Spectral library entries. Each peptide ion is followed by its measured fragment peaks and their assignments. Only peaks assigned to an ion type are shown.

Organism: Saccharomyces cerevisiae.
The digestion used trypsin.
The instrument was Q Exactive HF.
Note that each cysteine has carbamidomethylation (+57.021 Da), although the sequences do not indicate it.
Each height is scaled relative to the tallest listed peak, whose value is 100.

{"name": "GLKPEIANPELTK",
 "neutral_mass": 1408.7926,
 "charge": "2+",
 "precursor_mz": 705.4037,
 "masses": [129.102, 143.118, 147.113, 230.150, 248.160, 282.181, 340.186, 411.224, 441.234, 525.266, 587.340, 701.383, 772.423, 885.502, 1111.599],
 "heights": [100, 5, 13, 5, 22, 3, 12, 5, 3, 8, 20, 4, 5, 5, 10],
 "ann": ["y1-H2O", "a2", "y1", "y2-H2O", "y2", "b3-NH3", "internal-PEI", "internal-PEIA", "internal-PELT", "internal-PEIAN", "y5", "y6", "y7", "y8", "y10"]}
Confidence: 99%

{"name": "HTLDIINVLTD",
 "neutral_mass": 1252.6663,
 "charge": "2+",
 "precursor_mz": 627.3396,
 "masses": [87.056, 110.072, 187.144, 197.129, 213.159, 215.139, 228.135, 235.092, 239.114, 330.165, 449.213, 467.226, 552.314, 580.307, 693.393, 807.437],
 "heights": [18, 83, 50, 24, 14, 32, 18, 20, 50, 19, 19, 24, 14, 100, 30, 64],
 "ann": ["imm. N", "imm. H", "internal-TL-CO", "internal-TL-H2O", "internal-VL", "internal-TL", "internal-IN", "y2", "b2", "y3-H2O", "b4-H2O", "b4", "b10-NH3²⁺", "b5", "b6", "b7"]}
Confidence: 99%

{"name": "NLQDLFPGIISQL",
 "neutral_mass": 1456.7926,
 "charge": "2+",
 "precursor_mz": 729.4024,
 "masses": [101.071, 120.081, 132.102, 200.139, 228.134, 242.150, 260.161, 268.165, 302.150, 329.182, 330.163, 339.166, 347.191, 356.192, 357.176, 381.249, 454.194, 468.281, 471.220, 567.277, 584.305, 596.342, 714.346, 727.435],
 "heights": [27, 28, 9, 60, 37, 59, 16, 100, 13, 9, 19, 18, 10, 20, 38, 27, 16, 12, 28, 15, 14, 9, 16, 21],
 "ann": ["imm. Q", "imm. F", "y1", "a2", "b2", "y2-H2O", "y2", "internal-PGI", "internal-FPG", "y3-H2O", "y3-NH3", "b3-NH3", "y3", "b3", "internal-LQD", "internal-PGII", "b4-NH3", "internal-PGIIS", "b4", "b5-NH3", "b5", "internal-PGIISQ", "b6-NH3", "y7"]}
Confidence: 99%

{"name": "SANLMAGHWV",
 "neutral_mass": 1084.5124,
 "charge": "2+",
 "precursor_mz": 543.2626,
 "masses": [86.097, 87.056, 104.053, 110.072, 131.081, 159.076, 167.093, 186.087, 195.087, 200.139, 228.134, 266.124, 273.119, 296.150, 304.165, 324.145, 381.166, 386.203, 397.165, 441.224, 452.203, 569.282, 700.321],
 "heights": [39, 100, 9, 79, 96, 62, 23, 14, 38, 49, 16, 60, 47, 14, 17, 19, 15, 7, 36, 17, 15, 12, 10],
 "ann": ["imm. L/I", "imm. N", "imm. M", "imm. H", "a2", "b2", "internal-GH-CO", "internal-AN", "internal-GH", "internal-NL-CO", "internal-NL", "internal-AGH", "b3", "internal-HW-CO", "y2", "internal-HW", "internal-GHW", "b4", "internal-MAGH", "y3", "internal-AGHW", "y5", "y6"]}
Confidence: 99%